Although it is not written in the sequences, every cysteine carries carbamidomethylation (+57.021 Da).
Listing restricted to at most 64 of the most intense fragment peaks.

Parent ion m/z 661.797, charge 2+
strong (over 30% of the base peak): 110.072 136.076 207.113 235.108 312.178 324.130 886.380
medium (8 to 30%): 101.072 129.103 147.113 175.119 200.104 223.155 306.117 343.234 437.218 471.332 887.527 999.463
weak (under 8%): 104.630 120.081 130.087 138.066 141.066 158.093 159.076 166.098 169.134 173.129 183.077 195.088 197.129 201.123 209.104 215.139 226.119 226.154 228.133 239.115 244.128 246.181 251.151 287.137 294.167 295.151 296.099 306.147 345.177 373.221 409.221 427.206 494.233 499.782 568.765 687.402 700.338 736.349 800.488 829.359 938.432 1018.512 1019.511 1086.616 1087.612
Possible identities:
1. DAHIGTWDDHR (confidence 99%)
PTMs: none | Elemental formula: C56H79N19O19 | Bonds covered: 7 of 10 | Source protein: 3-phosphoshikimate 1-carboxyvinyltransferase (aroA, Q9RND7) | Observed mass: 1321.579 Da | Order not fixed by the main ion series: D1-A2, T6-D8
Fragment assignments: 175.119 (y1); 312.178 (y2); 427.206 (y3); 829.359 (y6); 886.380 (y7); 999.463 (y8); 568.765 (y9++); 324.130 (b3); 437.218 (b4); 494.233 (b5); 158.093 (y1-NH3); 294.167 (y2-H2O); 295.151 (y2-NH3); 306.117 (b3-H2O); 159.076 (a2); 409.221 (a4); 209.104 (internal AH); 223.155 (internal HI-CO); 251.151 (internal HI); 110.072 (immonium H)

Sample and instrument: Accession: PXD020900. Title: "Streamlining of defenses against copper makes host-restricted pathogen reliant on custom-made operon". The sample under study is from Bordetella bronchiseptica. The proteins were cleaved with trypsin. Measured on Q Exactive.